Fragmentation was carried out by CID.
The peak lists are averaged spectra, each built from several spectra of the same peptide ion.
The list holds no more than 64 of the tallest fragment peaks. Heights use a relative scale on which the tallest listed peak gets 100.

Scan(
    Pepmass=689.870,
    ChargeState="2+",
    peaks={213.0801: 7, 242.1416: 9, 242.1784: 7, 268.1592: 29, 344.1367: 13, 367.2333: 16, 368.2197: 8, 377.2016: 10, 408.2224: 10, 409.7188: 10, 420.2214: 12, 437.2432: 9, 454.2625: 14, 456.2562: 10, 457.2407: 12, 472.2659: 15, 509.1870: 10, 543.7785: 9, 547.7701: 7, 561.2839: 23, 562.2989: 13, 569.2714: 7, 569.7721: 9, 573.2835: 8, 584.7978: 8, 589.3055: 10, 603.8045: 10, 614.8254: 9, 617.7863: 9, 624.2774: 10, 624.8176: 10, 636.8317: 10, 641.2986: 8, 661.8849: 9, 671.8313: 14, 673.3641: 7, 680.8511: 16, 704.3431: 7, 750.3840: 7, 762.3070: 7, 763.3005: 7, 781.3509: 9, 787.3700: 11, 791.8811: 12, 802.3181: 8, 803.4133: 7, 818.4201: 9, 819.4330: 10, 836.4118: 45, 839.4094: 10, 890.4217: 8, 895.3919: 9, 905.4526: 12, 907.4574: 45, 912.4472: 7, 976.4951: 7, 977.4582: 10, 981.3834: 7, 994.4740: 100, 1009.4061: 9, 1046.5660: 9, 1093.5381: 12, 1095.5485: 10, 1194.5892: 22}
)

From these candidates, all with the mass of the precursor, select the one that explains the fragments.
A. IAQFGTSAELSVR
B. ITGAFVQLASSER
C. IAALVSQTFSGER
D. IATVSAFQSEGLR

Option D: IATVSAFQSEGLR. Match counts for b and y ions: 2 for A, 0 for B, 2 for C and 9 for D.

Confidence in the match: 99%
Labelled peaks: y9 at 994.4740; y8 at 907.4574; y7 at 836.4118; b3-H2O at 268.1592; y5 at 561.2839; y11 at 1194.5892; b4-H2O at 367.2333; precursor-H2O^2+ at 680.8511; b5 at 472.2659; b5-H2O at 454.2625; y10 at 1093.5381; b9 at 905.4526; y9-NH3 at 977.4582; b8 at 818.4201; y8-NH3 at 890.4217